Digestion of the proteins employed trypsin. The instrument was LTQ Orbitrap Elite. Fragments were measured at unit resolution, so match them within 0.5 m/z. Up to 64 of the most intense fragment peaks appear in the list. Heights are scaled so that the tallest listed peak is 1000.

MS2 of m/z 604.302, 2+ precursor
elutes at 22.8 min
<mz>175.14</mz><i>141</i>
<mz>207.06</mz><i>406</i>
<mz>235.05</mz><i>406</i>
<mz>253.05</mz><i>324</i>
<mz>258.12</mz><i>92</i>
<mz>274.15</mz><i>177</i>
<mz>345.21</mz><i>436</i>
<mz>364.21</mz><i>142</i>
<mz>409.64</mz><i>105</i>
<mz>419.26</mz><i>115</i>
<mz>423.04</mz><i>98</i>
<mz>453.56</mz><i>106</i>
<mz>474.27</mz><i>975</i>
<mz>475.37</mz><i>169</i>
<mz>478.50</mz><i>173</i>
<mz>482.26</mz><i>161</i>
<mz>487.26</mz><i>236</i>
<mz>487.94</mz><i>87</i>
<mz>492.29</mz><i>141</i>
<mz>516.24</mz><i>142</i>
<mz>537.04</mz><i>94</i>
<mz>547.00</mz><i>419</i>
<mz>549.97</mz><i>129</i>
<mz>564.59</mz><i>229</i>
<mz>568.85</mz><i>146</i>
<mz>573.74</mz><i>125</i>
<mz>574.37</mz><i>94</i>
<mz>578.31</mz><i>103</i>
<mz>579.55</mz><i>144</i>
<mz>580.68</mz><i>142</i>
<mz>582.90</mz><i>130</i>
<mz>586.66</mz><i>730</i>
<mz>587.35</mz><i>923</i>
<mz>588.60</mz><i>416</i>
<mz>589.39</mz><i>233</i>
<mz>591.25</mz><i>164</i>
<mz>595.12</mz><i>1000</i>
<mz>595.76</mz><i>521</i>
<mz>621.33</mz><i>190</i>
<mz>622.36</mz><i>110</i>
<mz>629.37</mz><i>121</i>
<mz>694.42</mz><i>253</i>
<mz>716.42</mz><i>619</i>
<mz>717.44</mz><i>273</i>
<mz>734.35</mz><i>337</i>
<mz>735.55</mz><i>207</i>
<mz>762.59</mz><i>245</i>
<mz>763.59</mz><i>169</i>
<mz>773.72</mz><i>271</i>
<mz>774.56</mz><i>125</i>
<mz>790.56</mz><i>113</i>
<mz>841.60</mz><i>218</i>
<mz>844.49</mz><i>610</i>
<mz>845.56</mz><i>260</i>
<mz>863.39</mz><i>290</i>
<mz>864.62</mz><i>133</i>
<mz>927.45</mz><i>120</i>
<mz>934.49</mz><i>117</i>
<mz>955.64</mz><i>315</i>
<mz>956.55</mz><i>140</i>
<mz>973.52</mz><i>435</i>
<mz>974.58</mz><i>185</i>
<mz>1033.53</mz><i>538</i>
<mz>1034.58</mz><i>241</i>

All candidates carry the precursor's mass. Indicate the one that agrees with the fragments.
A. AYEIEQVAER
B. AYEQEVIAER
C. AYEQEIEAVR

C fits best.

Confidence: firm
What each peak is: 175.14 -> y1; 207.06 -> a2; 235.05 -> b2; 274.15 -> y2; 345.21 -> y3; 364.21 -> b3; 474.27 -> y4; 475.37 -> y4 isotope; 487.26 -> y8^2+; 492.29 -> b4; 568.85 -> y9^2+; 587.35 -> y5; 595.12 -> precursor-18^2+; 621.33 -> b5; 716.42 -> y6; 717.44 -> y6 isotope; 734.35 -> b6; 844.49 -> y7; 845.56 -> y7 isotope; 863.39 -> b7; 934.49 -> b8; 973.52 -> y8; 974.58 -> y8 isotope; 1033.53 -> b9; 1034.58 -> b9 isotope